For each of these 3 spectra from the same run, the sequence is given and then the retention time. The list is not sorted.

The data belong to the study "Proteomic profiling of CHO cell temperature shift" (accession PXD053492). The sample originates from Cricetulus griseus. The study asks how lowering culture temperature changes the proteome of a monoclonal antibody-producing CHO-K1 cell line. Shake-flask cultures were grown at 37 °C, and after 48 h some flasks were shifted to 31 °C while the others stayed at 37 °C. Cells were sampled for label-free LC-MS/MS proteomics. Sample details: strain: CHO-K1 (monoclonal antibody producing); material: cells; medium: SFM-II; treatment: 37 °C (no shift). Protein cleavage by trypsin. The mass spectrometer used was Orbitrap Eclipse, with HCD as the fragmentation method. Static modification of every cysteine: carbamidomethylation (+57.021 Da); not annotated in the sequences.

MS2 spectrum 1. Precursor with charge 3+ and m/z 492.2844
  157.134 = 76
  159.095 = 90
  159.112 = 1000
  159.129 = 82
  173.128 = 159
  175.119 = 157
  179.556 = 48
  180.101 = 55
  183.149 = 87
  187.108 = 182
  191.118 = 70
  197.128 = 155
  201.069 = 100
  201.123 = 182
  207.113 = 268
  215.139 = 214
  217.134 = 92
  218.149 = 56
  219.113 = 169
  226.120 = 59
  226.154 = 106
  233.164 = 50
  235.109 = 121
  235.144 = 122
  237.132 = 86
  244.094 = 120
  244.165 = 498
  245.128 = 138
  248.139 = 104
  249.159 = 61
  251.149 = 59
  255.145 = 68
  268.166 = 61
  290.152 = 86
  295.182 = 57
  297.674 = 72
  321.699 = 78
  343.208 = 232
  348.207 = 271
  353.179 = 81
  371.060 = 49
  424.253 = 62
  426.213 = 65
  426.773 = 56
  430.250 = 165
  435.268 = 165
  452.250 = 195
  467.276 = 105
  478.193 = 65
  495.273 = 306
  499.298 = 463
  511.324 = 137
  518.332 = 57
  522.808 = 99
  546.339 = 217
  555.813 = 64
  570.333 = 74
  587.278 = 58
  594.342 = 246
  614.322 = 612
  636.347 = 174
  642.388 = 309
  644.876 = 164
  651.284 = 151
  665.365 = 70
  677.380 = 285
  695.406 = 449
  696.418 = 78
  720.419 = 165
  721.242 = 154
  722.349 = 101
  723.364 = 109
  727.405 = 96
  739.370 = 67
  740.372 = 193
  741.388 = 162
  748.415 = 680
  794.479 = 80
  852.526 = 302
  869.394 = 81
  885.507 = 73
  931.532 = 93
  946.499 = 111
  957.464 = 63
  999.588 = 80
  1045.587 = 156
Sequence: SVPFIHVPSPAVPK
Estimated probability: 99%
Not ruled out: nothing close
Identified fragments:
a2	159.112
y2	244.165
y7	695.406
PFIH internal	495.273
y7++	348.207
PFIHV internal	594.342
PSPAV internal	452.250
b2	187.108
y12+++	430.250
y12++	644.876
y5	511.324
y2-H2O	226.154
y10++	522.808
y9	931.532
PSPA internal	353.179
y8	794.479
PAV internal	268.166
Recorded at 79.2 min

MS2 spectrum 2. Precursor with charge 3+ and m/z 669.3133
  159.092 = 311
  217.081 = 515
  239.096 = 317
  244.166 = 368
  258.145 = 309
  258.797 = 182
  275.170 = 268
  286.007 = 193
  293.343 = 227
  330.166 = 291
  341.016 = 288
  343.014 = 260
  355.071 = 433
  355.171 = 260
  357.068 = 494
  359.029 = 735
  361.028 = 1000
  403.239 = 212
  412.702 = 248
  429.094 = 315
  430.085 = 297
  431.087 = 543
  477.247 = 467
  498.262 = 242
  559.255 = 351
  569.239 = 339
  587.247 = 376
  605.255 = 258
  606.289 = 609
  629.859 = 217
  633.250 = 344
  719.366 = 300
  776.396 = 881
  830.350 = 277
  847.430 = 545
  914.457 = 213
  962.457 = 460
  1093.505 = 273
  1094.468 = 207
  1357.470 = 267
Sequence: TDLPAWSAAMDAGLEAMQK
Estimated probability: 99%
Not ruled out: nothing close
Identified fragments:
y7	776.396
y5	606.289
y8	847.430
b2	217.081
y4	477.247
y9	962.457
imm. W	159.092
y2-NH3	258.145
y6	719.366
b3	330.166
y10	1093.505
y2	275.170
Recorded at 123.5 min

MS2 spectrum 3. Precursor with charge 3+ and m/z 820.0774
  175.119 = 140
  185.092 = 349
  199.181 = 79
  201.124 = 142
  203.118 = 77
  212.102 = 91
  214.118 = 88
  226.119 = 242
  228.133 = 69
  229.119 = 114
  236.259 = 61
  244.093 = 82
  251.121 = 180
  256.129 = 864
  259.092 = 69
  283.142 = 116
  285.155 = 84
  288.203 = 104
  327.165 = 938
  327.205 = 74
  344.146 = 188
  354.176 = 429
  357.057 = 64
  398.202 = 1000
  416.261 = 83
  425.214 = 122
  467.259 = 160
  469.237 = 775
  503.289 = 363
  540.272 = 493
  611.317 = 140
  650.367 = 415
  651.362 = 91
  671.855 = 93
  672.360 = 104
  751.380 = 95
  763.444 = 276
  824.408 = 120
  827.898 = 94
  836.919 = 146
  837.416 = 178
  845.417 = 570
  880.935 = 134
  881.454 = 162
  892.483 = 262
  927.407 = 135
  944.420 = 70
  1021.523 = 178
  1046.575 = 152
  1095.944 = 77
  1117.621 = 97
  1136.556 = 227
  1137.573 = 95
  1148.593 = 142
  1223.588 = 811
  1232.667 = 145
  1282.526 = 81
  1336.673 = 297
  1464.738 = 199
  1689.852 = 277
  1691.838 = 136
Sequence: (ac)-AAAAAAAASAPQQLSDEELFSQLR
Estimated probability: 99%
Not ruled out: nothing close
Identified fragments:
b5	398.202
b4	327.165
b3	256.129
y10	1223.588
b6	469.237
y14++	845.417
b7	540.272
PQQ internal	354.176
y5	650.367
y4	503.289
b2	185.092
y11	1336.673
y14	1689.852
y6	763.444
y7	892.483
PQ internal	226.119
y9	1136.556
y12	1464.738
y8	1021.523
y14-NH3++ isotope	837.416
PQQL internal	467.259
y14-NH3++	836.919
LS internal	201.124
y1	175.119
b8	611.317
y15++	880.935
APQQ internal	425.214
y2	288.203
y22++	1137.573
b10-H2O	751.380
AAA internal	214.118
AAAA internal	285.155
y3	416.261
EE internal	259.092
a3	228.133
Recorded at 129.6 min